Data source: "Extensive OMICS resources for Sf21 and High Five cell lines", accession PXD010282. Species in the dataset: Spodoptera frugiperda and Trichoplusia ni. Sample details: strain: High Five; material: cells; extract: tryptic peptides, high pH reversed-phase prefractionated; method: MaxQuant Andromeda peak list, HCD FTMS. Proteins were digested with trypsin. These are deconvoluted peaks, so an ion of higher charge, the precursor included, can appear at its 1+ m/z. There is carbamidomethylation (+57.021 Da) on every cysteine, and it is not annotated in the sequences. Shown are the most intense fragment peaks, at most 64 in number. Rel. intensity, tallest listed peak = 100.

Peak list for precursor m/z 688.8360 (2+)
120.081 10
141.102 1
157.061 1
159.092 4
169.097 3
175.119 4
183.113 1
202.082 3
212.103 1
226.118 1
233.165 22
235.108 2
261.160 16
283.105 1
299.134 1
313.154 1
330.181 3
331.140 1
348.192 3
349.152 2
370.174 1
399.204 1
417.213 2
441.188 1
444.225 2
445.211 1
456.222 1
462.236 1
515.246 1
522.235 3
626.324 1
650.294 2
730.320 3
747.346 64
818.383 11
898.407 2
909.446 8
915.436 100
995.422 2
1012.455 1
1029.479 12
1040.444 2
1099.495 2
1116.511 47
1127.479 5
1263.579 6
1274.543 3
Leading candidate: IFSNPAPQSMER - very strong
PTMs: none; Bond coverage: 9 of 11; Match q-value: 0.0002; Order taken from the database: S9-E11
Interpreted peaks:
mz,ion
120.08,F immonium
141.10,int. PA-CO
169.10,int. PA
175.12,y1
202.08,int. SN
212.10,int. NP
226.12,int. PQ
233.17,a2
235.11,int. FS
261.16,b2
299.13,int. SNP
313.15,int. PQS
330.18,b3-H2O
331.14,int. FSN-H2O
348.19,b3
349.15,int. FSN
370.17,int. SNPA
444.23,b4-H2O
445.21,b4-NH3
462.24,b4
515.25,y9²⁺
522.24,y4
650.29,y5
730.32,y6-NH3
747.35,y6
818.38,y7
898.41,y8-NH3
915.44,y8
1012.46,y9-NH3
1029.48,y9
1099.50,y10-NH3
1116.51,y10
1263.58,y11